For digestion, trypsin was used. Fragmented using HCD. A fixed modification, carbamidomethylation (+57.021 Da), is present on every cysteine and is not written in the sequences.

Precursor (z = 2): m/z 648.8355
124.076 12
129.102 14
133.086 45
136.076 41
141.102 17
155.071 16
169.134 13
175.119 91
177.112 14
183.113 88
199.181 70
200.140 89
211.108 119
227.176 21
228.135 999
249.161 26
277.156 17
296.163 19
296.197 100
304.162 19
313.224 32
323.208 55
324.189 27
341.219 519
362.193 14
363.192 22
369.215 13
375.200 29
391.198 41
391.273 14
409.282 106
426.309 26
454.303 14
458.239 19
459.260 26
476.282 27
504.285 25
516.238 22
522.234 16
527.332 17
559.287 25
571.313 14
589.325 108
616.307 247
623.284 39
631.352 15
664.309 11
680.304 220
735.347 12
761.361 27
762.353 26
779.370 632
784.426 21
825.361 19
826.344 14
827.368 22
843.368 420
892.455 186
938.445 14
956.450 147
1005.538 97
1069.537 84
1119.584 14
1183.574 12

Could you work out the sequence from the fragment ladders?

From precursor m/z 648.8355 and charge 2+, the neutral mass comes to 1295.656 Da.

Here is the y series, read from the C-terminus and starting from water plus a proton (19.018):
y1 175.119: +156.101 = R
y2 304.162: +129.043 = E
y3 375.200: +71.038 = A
y4 522.234: +147.034 = M(+15.99)
y5 623.284: +101.050 = T
y6 680.304: +57.020 = G
y7 843.368: +163.064 = Y
y8 956.450: +113.082 = L/I
y9 1069.537: +113.087 = L/I
y10 1183.574: +114.037 = N
Delta mass, final y ion to intact peptide (MH+): 113.09 = L/I

b ions, from the N-terminus, starting at a proton (1.007):
b2 228.135: +227.128 = a gap that fits A + R, or L/I + N, or Q + V (order open)
b3 341.219: +113.084 = L/I
b4 454.303: +113.084 = L/I

Peptide matched to the spectrum: INLIYGTM[Oxidation]AER, computed mass 1295.654 Da. These steps cannot tell L from I.

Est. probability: 99%
What each peak is:
imm Y	136.076
y1	175.119
int(LI-CO)	199.181
a2	200.140
b2-NH3	211.108
int(LI)	227.176
b2	228.135
int(IY-CO)	249.161
int(IY)	277.156
y2	304.162
a3	313.224
b3-H2O	323.208
b3-NH3	324.189
b3	341.219
y3	375.200
a4	426.309
b4	454.303
y4-CH4SO	458.239
int(NLIY)	504.285
y4	522.234
y5-CH4SO	559.287
y6-CH4SO	616.307
y5	623.284
y6	680.304
y7-CH4SO	779.370
y7-H2O	825.361
y7-NH3	826.344
y7	843.368
y8-CH4SO	892.455
y8-H2O	938.445
y8	956.450
y9-CH4SO	1005.538
y9	1069.537
y10-CH4SO	1119.584
y10	1183.574